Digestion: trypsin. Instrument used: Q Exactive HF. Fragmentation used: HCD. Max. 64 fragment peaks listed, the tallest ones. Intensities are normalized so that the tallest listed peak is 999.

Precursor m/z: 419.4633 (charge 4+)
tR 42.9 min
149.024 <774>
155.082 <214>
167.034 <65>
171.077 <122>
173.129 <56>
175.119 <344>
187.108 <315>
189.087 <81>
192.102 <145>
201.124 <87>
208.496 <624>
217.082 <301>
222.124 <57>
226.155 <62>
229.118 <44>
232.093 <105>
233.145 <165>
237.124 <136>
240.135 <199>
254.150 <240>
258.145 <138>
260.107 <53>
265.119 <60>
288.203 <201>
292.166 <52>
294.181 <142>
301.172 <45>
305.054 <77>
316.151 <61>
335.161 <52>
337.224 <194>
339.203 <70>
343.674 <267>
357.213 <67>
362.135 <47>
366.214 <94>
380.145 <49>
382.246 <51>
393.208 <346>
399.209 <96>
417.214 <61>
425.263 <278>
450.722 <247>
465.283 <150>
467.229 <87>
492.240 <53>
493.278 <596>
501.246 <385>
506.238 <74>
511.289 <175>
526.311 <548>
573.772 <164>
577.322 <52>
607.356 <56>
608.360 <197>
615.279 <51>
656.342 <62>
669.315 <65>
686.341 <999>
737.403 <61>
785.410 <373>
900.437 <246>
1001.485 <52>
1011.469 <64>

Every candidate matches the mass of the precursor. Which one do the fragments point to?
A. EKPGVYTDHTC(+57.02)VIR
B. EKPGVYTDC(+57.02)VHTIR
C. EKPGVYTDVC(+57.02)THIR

C; EKPGVYTDVC(+57.02)THIR. b and y ions with a match: 10 for A, 11 for B and 14 for C.

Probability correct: 99%
Assigned peaks: 155.082 int PG, 175.119 y1, 189.087 int TD-CO, 217.082 int TD, 226.155 int KP, 237.124 int YT-CO, 240.135 b2-H2O, 254.150 int PGV, 258.145 b2, 260.107 int VC(+57.02), 265.119 int YT, 288.203 y2, 316.151 int TDV, 335.161 y5-NH3^2, 343.674 y5^2, 362.135 int YTD-H2O, 380.145 int YTD, 382.246 int KPGV, 393.208 y6^2, 417.214 int PGVY, 425.263 y3, 450.722 y7^2, 492.240 y8-H2O^2, 493.278 b5-H2O, 501.246 y8^2, 511.289 b5, 526.311 y4, 573.772 y9-H2O^2, 656.342 b6-H2O, 669.315 y5-NH3, 686.341 y5, 785.410 y6, 900.437 y7, 1001.485 y8